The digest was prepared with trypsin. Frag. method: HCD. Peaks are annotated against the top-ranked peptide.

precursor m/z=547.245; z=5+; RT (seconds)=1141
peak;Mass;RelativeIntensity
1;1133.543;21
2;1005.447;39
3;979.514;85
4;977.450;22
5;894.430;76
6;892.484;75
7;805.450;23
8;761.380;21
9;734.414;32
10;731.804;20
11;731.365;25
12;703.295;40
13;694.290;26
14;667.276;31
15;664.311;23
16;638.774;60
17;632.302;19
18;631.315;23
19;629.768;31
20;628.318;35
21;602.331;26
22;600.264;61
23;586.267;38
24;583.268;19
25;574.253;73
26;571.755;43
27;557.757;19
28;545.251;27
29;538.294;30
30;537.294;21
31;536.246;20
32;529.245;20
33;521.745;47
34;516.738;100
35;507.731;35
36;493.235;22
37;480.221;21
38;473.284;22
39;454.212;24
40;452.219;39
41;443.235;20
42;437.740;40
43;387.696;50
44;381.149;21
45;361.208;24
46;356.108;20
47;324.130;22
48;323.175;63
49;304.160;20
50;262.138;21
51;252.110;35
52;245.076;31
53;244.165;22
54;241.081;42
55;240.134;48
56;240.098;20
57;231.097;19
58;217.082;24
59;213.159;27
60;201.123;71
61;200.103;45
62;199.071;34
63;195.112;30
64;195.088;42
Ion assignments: 195.09: b1+; 252.11: b2+; 304.16: y2+; 323.18: y5++; 381.15: b3+; 387.70: y6++; 443.24: y3-NH3+; 452.22: y7++; 454.21: b7++; 507.73: y8-H2O++; 516.74: y8++; 529.25: b12+++; 574.25: y9++; 600.26: b9++; 628.32: y5-NH3+; 629.77: y10-H2O++; 638.77: y10++; 664.31: b10++; 694.29: y11-H2O++; 703.30: y11++; 1005.45: y16++
Top candidate: [Carbamidomethyl]-HGEWRPSYEKEEDEEEGQRER
Est. probability: 0.75
Not ruled out: H[Carbamidomethyl]GEWRPSYEKEEDEEEGQRER (confidence 0.05)